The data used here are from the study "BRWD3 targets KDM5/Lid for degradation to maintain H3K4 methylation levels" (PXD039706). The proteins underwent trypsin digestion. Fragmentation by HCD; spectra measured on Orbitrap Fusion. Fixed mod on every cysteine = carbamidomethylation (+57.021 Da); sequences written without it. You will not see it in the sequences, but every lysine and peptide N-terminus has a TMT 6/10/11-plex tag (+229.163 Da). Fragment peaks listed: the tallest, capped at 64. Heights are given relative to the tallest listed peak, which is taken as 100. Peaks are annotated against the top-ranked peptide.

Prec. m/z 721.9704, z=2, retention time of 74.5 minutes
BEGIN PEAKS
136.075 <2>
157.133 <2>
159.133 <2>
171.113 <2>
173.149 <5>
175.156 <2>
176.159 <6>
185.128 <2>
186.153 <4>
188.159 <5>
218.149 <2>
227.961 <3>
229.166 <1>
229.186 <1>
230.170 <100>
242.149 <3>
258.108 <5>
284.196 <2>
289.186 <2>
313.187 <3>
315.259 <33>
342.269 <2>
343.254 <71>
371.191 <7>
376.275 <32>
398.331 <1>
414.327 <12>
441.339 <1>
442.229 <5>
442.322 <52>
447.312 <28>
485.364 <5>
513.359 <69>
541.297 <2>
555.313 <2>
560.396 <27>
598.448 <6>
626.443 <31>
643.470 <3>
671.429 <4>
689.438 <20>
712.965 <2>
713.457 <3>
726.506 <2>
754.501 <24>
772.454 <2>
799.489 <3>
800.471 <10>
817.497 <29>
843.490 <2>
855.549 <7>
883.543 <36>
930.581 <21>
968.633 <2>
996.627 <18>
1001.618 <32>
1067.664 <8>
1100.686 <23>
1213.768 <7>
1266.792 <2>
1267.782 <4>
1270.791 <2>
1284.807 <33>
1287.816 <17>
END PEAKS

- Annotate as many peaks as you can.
  376.275 y1 +K
447.312 y2 +A
560.396 y3 +L
689.438 y4 +E
817.497 y5 +Q
930.581 y6 +I
1001.618 y7 +A
1100.686 y8 +V
343.254 b1 +L
442.322 b2 +V
513.359 b3 +A
626.443 b4 +I
754.501 b5 +Q
883.543 b6 +E
996.627 b7 +L
1067.664 b8 +A
671.429 y4-H2O
799.489 y5-H2O
800.471 y5-NH3
315.259 a1
414.327 a2
485.364 a3
598.448 a4
726.506 a5
855.549 a6
968.633 a7
712.965 p-H2O++
713.457 p-NH3++
157.133 int AI-CO
171.113 int VA
185.128 int AI
242.149 int IQ
258.108 int QE
284.196 int VAI
313.187 int AIQ
371.191 int IQE
442.229 int AIQE
230.170 intact tag

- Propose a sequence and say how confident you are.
  LVAIQELAK
ID confidence: confident
Alternative assignments: n/a

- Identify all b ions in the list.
  b1, b2, b3, b4, b5, b6, b7 and b8.

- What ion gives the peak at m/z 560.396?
  The peak at m/z 560.396 comes from y3, that is, the last 3 residues (LAK), charge 1+.